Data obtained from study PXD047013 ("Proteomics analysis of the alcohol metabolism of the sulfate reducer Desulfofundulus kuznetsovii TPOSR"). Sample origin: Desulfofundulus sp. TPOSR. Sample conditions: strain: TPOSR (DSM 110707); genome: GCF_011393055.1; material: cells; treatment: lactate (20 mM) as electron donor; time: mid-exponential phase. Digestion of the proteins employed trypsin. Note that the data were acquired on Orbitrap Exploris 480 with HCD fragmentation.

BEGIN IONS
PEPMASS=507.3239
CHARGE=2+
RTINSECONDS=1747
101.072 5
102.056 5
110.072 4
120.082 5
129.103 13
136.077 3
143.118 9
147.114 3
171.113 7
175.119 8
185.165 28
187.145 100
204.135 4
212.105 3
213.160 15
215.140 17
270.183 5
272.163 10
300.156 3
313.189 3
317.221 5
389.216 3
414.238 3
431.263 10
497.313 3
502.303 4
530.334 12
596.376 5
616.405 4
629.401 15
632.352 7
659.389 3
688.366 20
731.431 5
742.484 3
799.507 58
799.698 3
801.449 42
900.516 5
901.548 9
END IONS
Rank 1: TIGLVVNLGK, 99%
Formula: C46H84N12O13
Theoretical neutral mass: 1012.6281 Da
Precursor error: +5.1 ppm
Cleavages seen: 8 of 9
Protein: NAD kinase (nadK, A0A1M6I6C7)
Order not fixed by the main ion series: T1-I2
Fragment assignments: a2 = 187.145, y8 = 799.507, LV-CO internal = 185.165, b2 = 215.140, y6 = 629.401, LV internal = 213.160, y1-H2O = 129.103, y5 = 530.334, y4 = 431.263, b3 = 272.163, IG-CO internal = 143.118, IG internal = 171.113, GLV internal = 270.183, y3 = 317.221, y2 = 204.135, y7 = 742.484, y1 = 147.114, y4-NH3 = 414.238, VVN internal = 313.189